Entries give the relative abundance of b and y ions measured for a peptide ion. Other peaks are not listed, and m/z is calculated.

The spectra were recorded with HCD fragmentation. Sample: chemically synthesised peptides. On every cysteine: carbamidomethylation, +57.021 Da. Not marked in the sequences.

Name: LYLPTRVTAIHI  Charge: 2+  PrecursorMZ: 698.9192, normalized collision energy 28
1128.678 = 1.000 <b(10)>
1120.684 = 0.096 <y(10)>
1015.594 = 0.210 <b(9)>
1007.600 = 0.398 <y(9)>
944.556 = 0.027 <b(8)>
910.547 = 0.020 <y(8)>
642.377 = 0.282 <y(11) 2+>
633.372 = 0.418 <b(11) 2+>
560.846 = 0.157 <y(10) 2+>
508.300 = 0.033 <b(9) 2+>
504.303 = 0.158 <y(9) 2+>
390.239 = 0.056 <b(3)>
382.245 = 0.038 <y(3)>
277.155 = 0.301 <b(2)>
269.161 = 0.570 <y(2)>
132.102 = 0.015 <y(1)>

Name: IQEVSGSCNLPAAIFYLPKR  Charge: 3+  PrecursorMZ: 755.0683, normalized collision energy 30
1402.821 = 0.034 <y(12)>
1327.631 = 0.014 <b(13)>
1288.778 = 0.039 <y(11)>
1175.693 = 1.000 <y(10)>
1088.504 = 0.066 <b(10)>
1078.641 = 0.094 <y(9)>
1075.557 = 0.015 <y(19) 2+>
1011.527 = 0.163 <y(18) 2+>
1007.604 = 0.115 <y(8)>
975.420 = 0.083 <b(9)>
947.006 = 0.088 <y(17) 2+>
936.567 = 0.156 <y(7)>
897.472 = 0.211 <y(16) 2+>
861.377 = 0.024 <b(8)>
853.956 = 0.089 <y(15) 2+>
823.482 = 0.404 <y(6)>
781.929 = 0.032 <y(13) 2+>
676.414 = 0.225 <y(5)>
644.892 = 0.042 <y(11) 2+>
614.314 = 0.020 <b(6)>
588.350 = 0.251 <y(10) 2+>
557.293 = 0.029 <b(5)>
513.351 = 0.158 <y(4)>
504.305 = 0.024 <y(8) 2+>
470.261 = 0.102 <b(4)>
468.787 = 0.017 <y(7) 2+>
412.245 = 0.053 <y(6) 2+>
400.267 = 0.413 <y(3)>
371.193 = 0.578 <b(3)>
338.711 = 0.014 <y(5) 2+>
303.214 = 0.012 <y(2)>
242.150 = 0.717 <b(2)>
175.119 = 0.106 <y(1)>

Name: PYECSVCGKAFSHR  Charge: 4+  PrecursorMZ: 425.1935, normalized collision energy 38
1061.531 = 0.012 <y(9)>
962.463 = 0.100 <y(8)>
802.432 = 0.241 <y(7)>
745.410 = 0.138 <y(6)>
654.800 = 0.019 <y(11) 2+>
637.229 = 0.049 <b(5)>
617.315 = 1.000 <y(5)>
574.785 = 0.019 <y(10) 2+>
550.197 = 0.117 <b(4)>
546.278 = 0.554 <y(4)>
531.269 = 0.024 <y(9) 2+>
481.735 = 0.319 <y(8) 2+>
401.720 = 0.101 <y(7) 2+>
399.210 = 0.351 <y(3)>
390.166 = 0.416 <b(3)>
373.209 = 0.076 <y(6) 2+>
321.492 = 0.009 <y(8) 3+>
312.178 = 0.163 <y(2)>
309.161 = 0.024 <y(5) 2+>
273.643 = 0.011 <y(4) 2+>
261.123 = 0.441 <b(2)>
200.109 = 0.028 <y(3) 2+>
175.119 = 0.502 <y(1)>
156.593 = 0.017 <y(2) 2+>

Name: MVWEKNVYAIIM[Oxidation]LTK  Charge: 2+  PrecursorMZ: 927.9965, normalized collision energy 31
1438.797 = 0.112 <y(12)>
1347.713 = 0.111 <b(11)>
1309.755 = 0.312 <y(11)>
1234.629 = 0.283 <b(10)>
1181.660 = 0.774 <y(10)>
1121.545 = 0.340 <b(9)>
1067.617 = 0.343 <y(9)>
1050.508 = 0.078 <b(8)>
968.549 = 1.000 <y(8)>
862.476 = 0.076 <y(14) 2+>
812.942 = 0.329 <y(13) 2+>
805.485 = 0.546 <y(7)>
804.420 = 0.088 <b(13) 2+>
788.376 = 0.293 <b(6)>
734.448 = 0.230 <y(6)>
719.902 = 0.077 <y(12) 2+>
674.360 = 0.106 <b(11) 2+>
655.381 = 0.246 <y(11) 2+>
621.364 = 0.566 <y(5)>
617.818 = 0.068 <b(10) 2+>
561.276 = 0.137 <b(9) 2+>
546.238 = 0.493 <b(4)>
508.280 = 0.426 <y(4)>
444.226 = 0.244 <b(7) 2+>
417.195 = 0.602 <b(3)>
361.245 = 0.470 <y(3)>
248.160 = 0.488 <y(2)>
231.116 = 0.431 <b(2)>
147.113 = 0.293 <y(1)>

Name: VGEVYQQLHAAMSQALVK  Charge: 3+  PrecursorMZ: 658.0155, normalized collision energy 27
1055.567 = 0.058 <y(10)>
936.985 = 1.000 <y(17) 2+>
918.508 = 0.057 <y(9)>
908.475 = 0.226 <y(16) 2+>
847.471 = 0.116 <y(8)>
843.953 = 0.523 <y(15) 2+>
794.419 = 0.994 <y(14) 2+>
712.888 = 0.250 <y(13) 2+>
648.858 = 0.326 <y(12) 2+>
528.287 = 0.052 <y(10) 2+>
527.769 = 0.037 <b(9) 2+>
385.208 = 0.048 <b(4)>
286.140 = 0.326 <b(3)>
246.181 = 0.041 <y(2)>
157.097 = 0.199 <b(2)>
147.113 = 0.160 <y(1)>

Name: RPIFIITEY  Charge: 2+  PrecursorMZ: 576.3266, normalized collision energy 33
970.572 = 0.646 <b(8)>
841.529 = 0.506 <b(7)>
740.482 = 0.845 <b(6)>
627.398 = 1.000 <b(5)>
514.314 = 0.340 <b(4)>
485.790 = 0.009 <b(8) 2+>
421.268 = 0.077 <b(7) 2+>
412.171 = 0.069 <y(3)>
370.745 = 0.028 <b(6) 2+>
367.245 = 0.068 <b(3)>
314.202 = 0.035 <b(5) 2+>
311.124 = 0.062 <y(2)>
257.660 = 0.012 <b(4) 2+>
254.161 = 0.028 <b(2)>
182.081 = 0.655 <y(1)>

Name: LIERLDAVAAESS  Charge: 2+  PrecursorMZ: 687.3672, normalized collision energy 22
1268.684 = 0.008 <b(12)>
1181.652 = 0.611 <b(11)>
1147.559 = 0.046 <y(11)>
1052.610 = 0.651 <b(10)>
1018.516 = 0.011 <y(10)>
981.573 = 0.724 <b(9)>
910.536 = 1.000 <b(8)>
862.415 = 0.005 <y(9)>
811.467 = 0.174 <b(7)>
749.331 = 0.006 <y(8)>
740.430 = 0.113 <b(6)>
634.846 = 0.507 <b(12) 2+>
634.304 = 0.063 <y(7)>
625.403 = 0.049 <b(5)>
591.330 = 0.976 <b(11) 2+>
574.283 = 0.003 <y(11) 2+>
563.267 = 0.076 <y(6)>
526.809 = 0.989 <b(10) 2+>
512.319 = 0.023 <b(4)>
491.290 = 0.805 <b(9) 2+>
464.199 = 0.447 <y(5)>
455.771 = 0.180 <b(8) 2+>
406.237 = 0.014 <b(7) 2+>
393.162 = 0.249 <y(4)>
356.218 = 0.012 <b(3)>
322.124 = 0.346 <y(3)>
227.175 = 0.076 <b(2)>
193.082 = 0.916 <y(2)>
106.050 = 0.089 <y(1)>

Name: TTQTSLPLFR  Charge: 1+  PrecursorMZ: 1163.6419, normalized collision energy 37
732.440 = 0.196 <y(6)>
645.408 = 0.203 <y(5)>
532.324 = 0.840 <y(4)>
519.241 = 0.117 <b(5)>
432.209 = 0.192 <b(4)>
331.161 = 0.150 <b(3)>
322.187 = 0.258 <y(2)>
203.103 = 0.111 <b(2)>
175.119 = 1.000 <y(1)>

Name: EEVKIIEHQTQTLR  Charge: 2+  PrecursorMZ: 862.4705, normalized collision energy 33
1238.685 = 0.567 <y(10)>
1125.601 = 1.000 <y(9)>
1012.517 = 0.495 <y(8)>
883.474 = 0.438 <y(7)>
746.416 = 0.215 <y(6)>
733.428 = 0.115 <y(12) 2+>
683.894 = 0.214 <y(11) 2+>
618.357 = 0.116 <y(5)>
599.340 = 0.314 <b(5)>
389.251 = 0.093 <y(3)>
358.161 = 0.207 <b(3)>
259.092 = 0.379 <b(2)>
175.119 = 0.138 <y(1)>

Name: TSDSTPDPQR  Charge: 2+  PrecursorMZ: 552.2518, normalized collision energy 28
929.385 = 0.091 <b(9)>
915.417 = 0.363 <y(8)>
800.390 = 0.226 <y(7)>
713.358 = 0.104 <y(6)>
612.310 = 1.000 <y(5)>
515.257 = 0.194 <y(4)>
400.230 = 0.490 <y(3)>
304.114 = 0.121 <b(3)>
189.087 = 0.185 <b(2)>
175.119 = 0.548 <y(1)>

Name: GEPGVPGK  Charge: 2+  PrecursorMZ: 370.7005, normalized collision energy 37
554.330 = 0.050 <y(6)>
457.277 = 0.092 <y(5)>
400.255 = 0.034 <y(4)>
301.187 = 1.000 <y(3)>
277.668 = 0.114 <y(6) 2+>
204.134 = 0.231 <y(2)>
187.071 = 0.077 <b(2)>
147.113 = 0.143 <y(1)>

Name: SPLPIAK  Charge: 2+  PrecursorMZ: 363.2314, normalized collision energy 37
638.424 = 0.009 <y(6)>
541.371 = 0.130 <y(5)>
428.287 = 0.760 <y(4)>
331.234 = 0.214 <y(3)>
319.715 = 0.011 <y(6) 2+>
298.176 = 0.054 <b(3)>
218.150 = 1.000 <y(2)>
214.647 = 0.071 <y(4) 2+>
185.092 = 0.380 <b(2)>
147.113 = 0.318 <y(1)>

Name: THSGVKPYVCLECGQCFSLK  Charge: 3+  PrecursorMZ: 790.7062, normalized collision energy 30
1760.781 = 0.059 <y(14)>
1500.664 = 0.022 <y(12)>
1401.596 = 0.137 <y(11)>
1371.673 = 0.025 <b(12)>
1241.565 = 0.146 <y(10)>
1128.481 = 0.307 <y(9)>
1112.503 = 0.018 <b(19) 2+>
1066.502 = 0.106 <y(18) 2+>
1022.986 = 0.046 <y(17) 2+>
999.439 = 0.426 <y(8)>
969.515 = 0.100 <b(9)>
944.941 = 0.049 <y(15) 2+>
870.447 = 0.054 <b(8)>
839.408 = 0.274 <y(7)>
782.387 = 0.092 <y(6)>
686.340 = 0.053 <b(12) 2+>
654.328 = 0.189 <y(5)>
621.819 = 0.025 <b(11) 2+>
610.331 = 0.074 <b(6)>
565.277 = 0.123 <b(10) 2+>
500.223 = 0.027 <y(8) 2+>
494.297 = 0.102 <y(4)>
485.261 = 0.053 <b(9) 2+>
482.236 = 0.182 <b(5)>
435.727 = 0.028 <b(8) 2+>
383.167 = 0.018 <b(4)>
347.229 = 0.138 <y(3)>
326.146 = 0.138 <b(3)>
260.197 = 0.078 <y(2)>
239.114 = 1.000 <b(2)>
147.113 = 0.147 <y(1)>